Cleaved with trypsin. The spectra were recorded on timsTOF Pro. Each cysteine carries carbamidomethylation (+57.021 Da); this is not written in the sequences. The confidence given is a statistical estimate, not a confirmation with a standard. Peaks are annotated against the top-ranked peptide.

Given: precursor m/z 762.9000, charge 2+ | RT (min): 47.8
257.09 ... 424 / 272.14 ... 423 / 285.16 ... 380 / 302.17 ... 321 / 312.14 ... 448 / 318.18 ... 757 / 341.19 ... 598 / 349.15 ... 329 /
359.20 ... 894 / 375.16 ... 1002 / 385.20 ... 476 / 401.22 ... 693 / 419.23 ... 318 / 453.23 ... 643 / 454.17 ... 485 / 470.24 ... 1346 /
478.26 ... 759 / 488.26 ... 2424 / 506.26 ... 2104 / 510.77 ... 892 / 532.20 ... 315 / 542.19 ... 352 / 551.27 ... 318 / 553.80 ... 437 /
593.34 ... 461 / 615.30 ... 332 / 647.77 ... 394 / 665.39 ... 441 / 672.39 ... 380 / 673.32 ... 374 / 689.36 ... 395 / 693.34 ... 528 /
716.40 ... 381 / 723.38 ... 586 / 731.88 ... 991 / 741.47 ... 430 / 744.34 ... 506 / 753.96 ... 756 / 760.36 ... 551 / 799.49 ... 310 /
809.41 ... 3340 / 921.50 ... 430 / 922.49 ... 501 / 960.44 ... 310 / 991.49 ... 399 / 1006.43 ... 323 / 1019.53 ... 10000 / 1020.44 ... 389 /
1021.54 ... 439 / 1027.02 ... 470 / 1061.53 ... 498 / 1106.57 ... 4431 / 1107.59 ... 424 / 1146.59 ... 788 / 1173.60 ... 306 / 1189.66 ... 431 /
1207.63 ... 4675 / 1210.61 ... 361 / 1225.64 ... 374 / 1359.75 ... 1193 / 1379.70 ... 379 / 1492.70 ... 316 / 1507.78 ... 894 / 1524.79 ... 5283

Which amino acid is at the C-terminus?
It is lysine (K).

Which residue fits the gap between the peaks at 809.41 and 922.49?
Gap: 113.08 | Match: leucine or isoleucine (L/I) | Residue mass: 113.08

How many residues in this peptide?
14 residues in total.

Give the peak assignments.
1019.53 (y9), 1207.63 (y11), 1106.57 (y10), 809.41 (y7), 488.26 (b5-H2O), 506.26 (b5), 359.20 (internal-GITS), 478.26 (a5), 318.18 (b3), 401.22 (b4-H2O), 453.23 (y8-NH3++), 922.49 (y8), 593.34 (y5), 553.80 (y10++), 689.36 (y13++), 716.40 (b7), 302.17 (internal-ITS), 419.23 (b4)

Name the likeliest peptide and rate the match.
FGITSPISEADFIK, probability 99%

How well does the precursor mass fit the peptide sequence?
That is an error of -1.1 ppm, since the calculated m/z is 762.9009.

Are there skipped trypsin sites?
None were missed.

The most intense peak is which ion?
You are looking at y9 at m/z 1019.53, which corresponds to the last 9 residues (PISEADFIK), charge 1+.

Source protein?
Protein translocase subunit SecA (secA, A5F9W6), residues 859 to 872.